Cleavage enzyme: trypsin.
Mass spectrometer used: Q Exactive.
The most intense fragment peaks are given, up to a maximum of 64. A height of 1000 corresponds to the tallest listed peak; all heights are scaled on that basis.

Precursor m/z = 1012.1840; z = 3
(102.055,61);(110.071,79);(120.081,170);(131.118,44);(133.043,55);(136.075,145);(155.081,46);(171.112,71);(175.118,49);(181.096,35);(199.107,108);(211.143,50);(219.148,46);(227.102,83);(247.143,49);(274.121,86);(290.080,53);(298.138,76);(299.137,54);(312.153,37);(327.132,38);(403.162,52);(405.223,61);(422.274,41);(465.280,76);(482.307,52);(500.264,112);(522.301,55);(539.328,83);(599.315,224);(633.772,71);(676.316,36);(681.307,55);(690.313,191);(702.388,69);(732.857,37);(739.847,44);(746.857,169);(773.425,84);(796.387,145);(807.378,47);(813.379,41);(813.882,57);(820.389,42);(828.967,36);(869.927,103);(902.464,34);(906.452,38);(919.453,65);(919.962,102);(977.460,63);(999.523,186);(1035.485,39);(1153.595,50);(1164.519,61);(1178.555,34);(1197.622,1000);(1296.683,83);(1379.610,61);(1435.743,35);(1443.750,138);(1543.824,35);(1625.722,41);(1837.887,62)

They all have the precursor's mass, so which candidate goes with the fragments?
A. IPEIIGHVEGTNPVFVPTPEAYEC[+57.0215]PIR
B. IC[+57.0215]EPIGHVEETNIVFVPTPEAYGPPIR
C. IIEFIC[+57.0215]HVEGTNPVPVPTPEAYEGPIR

Option: B; peptide: IC[+57.0215]EPIGHVEETNIVFVPTPEAYGPPIR. Matched b and y ion counts: 3 for A, 25 for B and 1 for C.

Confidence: secure
Annotated peaks: 175.118: y1; 482.307: y4; 539.328: y5; 702.388: y6; 773.425: y7; 902.464: y8; 999.523: y9; 500.264: y9++; 1197.622: y11; 599.315: y11++; 1296.683: y12; 1443.750: y13; 274.121: b2; 403.162: b3; 807.378: b7; 906.452: b8; 1035.485: b9; 1164.519: b10; 1379.610: b12; 690.313: b12++; 746.857: b13++; 796.387: b14++; 869.927: b15++; 1837.887: b16; 919.453: b16++; 465.280: y4-NH3; 522.301: y5-NH3; 681.307: b12-H2O++; 155.081: internal-GP; 171.112: internal-IG; 181.096: internal-PT-H2O; 199.107: internal-PT; 211.143: internal-PI; 219.148: internal-VF-CO; 227.102: internal-EP; 247.143: internal-VF; 290.080: internal-C[+57.0215]E; 298.138: internal-PEA; 405.223: internal-PIGH; 102.055: Imm-E; 110.071: Imm-H; 120.081: Imm-F; 133.043: Imm-C(cam); 136.075: Imm-Y; 919.962: b16++ isotope